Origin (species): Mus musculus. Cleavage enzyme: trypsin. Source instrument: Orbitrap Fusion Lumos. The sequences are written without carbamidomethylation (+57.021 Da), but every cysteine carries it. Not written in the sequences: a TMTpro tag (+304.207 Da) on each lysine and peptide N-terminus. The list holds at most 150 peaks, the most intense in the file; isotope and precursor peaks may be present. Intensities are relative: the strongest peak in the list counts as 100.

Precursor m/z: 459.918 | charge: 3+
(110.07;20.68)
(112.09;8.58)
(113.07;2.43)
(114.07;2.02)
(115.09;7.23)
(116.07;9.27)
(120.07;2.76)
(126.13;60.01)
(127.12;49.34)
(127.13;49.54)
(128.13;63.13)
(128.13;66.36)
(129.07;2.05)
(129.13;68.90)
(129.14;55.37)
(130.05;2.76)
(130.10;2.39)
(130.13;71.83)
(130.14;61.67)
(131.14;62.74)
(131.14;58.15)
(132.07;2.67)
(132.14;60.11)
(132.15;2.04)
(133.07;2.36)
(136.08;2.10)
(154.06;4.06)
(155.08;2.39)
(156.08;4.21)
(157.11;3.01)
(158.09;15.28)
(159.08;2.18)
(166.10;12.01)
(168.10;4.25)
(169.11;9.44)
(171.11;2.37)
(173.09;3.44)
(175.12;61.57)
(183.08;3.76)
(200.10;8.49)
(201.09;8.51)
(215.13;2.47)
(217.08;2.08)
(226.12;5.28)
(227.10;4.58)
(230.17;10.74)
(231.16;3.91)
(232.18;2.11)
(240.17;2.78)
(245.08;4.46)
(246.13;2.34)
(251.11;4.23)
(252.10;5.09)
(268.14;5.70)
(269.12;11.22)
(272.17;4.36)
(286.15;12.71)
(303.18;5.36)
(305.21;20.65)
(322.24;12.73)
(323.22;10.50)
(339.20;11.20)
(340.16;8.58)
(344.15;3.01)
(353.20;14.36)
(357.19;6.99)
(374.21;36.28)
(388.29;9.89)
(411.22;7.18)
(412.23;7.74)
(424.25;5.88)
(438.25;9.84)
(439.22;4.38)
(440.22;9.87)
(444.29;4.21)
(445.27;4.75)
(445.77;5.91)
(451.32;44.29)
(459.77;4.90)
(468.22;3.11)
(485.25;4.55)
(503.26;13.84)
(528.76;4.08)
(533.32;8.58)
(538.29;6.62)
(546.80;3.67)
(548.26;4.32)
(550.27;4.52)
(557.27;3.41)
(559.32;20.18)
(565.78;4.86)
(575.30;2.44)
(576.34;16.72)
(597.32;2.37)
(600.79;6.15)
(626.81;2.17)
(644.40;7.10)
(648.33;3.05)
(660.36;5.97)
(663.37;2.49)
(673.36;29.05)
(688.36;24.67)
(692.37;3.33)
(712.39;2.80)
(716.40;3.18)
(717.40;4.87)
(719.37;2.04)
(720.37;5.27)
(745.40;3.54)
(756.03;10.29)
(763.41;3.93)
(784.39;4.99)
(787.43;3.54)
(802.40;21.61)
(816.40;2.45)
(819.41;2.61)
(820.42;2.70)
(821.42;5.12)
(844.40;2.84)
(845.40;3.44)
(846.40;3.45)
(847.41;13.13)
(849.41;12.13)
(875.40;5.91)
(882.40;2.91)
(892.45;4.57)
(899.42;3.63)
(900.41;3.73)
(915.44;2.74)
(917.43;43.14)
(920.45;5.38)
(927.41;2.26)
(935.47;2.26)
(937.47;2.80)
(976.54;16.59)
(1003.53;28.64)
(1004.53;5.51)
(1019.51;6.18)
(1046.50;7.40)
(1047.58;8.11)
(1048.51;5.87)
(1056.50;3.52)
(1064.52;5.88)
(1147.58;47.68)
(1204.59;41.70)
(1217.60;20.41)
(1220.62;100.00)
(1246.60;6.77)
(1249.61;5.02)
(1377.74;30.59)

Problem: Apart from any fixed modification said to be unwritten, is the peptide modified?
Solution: No modifications to list.

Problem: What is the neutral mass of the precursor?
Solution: M = (m/z − 1.00728) × 3 = 1376.732 Da.

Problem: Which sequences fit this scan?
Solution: RDEVAEAQR
Reliability: almost certain, 99%

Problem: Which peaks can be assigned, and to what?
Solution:
immonium R-NH3	112.09
reporter ion	126.13
reporter ion	127.12
reporter ion	127.13
reporter ion	128.13
reporter ion	128.13
reporter ion	129.13
reporter ion	129.14
reporter ion	130.13
reporter ion	130.14
reporter ion	131.14
reporter ion	131.14
reporter ion	132.14
reporter ion	132.15
y_1-H2O	157.11
y_1-NH3	158.09
y_1	175.12
b_1++	231.16
y_7+++	268.14
y_2-NH3	286.15
y_2	303.18
tag ion	305.21
internal DEV	344.15
b_3++	353.20
y_3-NH3	357.19
y_3	374.21
b_5++	438.25
y_4-H2O	485.25
y_4	503.26
b_7++	538.29
y_5-NH3	557.27
b_2-NH3	559.32
b_2	576.34
y_6	673.36
b_3-NH3	688.36
y_7-H2O	784.39
b_4-NH3	787.43
y_7	802.40
y_8-H2O	899.42
y_8-NH3	900.41
y_8	917.43
prec	1377.74